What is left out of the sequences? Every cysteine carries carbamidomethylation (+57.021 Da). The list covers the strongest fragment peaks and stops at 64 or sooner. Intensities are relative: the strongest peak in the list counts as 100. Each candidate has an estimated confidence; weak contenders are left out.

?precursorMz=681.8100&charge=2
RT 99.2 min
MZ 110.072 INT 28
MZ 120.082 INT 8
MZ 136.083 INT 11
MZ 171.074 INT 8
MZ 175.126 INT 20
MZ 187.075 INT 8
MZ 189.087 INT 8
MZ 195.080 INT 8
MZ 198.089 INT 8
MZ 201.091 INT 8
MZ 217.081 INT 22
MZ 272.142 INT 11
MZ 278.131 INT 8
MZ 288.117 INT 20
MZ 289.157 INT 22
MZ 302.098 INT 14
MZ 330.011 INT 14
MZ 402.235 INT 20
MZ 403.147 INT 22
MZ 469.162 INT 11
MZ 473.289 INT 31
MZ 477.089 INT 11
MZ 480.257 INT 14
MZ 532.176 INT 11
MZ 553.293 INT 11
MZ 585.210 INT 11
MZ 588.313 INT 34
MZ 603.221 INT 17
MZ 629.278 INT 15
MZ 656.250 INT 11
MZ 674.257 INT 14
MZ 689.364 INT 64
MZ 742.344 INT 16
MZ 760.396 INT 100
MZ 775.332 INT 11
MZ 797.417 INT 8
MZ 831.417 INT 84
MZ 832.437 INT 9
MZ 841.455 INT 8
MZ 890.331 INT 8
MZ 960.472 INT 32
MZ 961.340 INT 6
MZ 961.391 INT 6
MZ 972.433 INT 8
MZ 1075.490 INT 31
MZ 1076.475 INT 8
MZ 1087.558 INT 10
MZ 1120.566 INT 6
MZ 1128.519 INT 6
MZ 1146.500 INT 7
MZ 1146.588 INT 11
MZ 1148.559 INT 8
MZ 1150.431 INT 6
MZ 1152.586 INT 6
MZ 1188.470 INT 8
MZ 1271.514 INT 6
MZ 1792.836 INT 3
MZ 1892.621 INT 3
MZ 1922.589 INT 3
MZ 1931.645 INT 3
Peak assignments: 289.157 -> y2 +NR | 473.289 -> y4 +AI | 588.313 -> y5 +D | 689.364 -> y6 +T | 760.396 -> y7 +A | 831.417 -> y8 +A | 960.472 -> y9 +E | 1075.490 -> y10 +D | 217.081 -> b2 +TD | 288.117 -> b3 +A | 403.147 -> b4 +D | 603.221 -> b6 +EA | 674.257 -> b7 +A | 890.331 -> b9 +TD | 961.391 -> b10 +A | 1128.519 -> y11-H2O | 585.210 -> b6-H2O | 656.250 -> b7-H2O | 189.087 -> a2 | 302.098 -> internal DAD
Assignment: TDADEAATDAINR (confident, 99%)
Mods: none
Molecular formula: C53H87N17O25
Theoretical neutral mass: 1361.6059 Da
Explained intensity: 59%
Observed mass: 1361.605 Da

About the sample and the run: Sample details: organism: Hordeum vulgare; strain: Golden Promise; material: embryo; extract: phosphopeptide enrichment (HAMMOC, titania). Proteolytic enzyme: trypsin. Data were collected on TripleTOF 5600.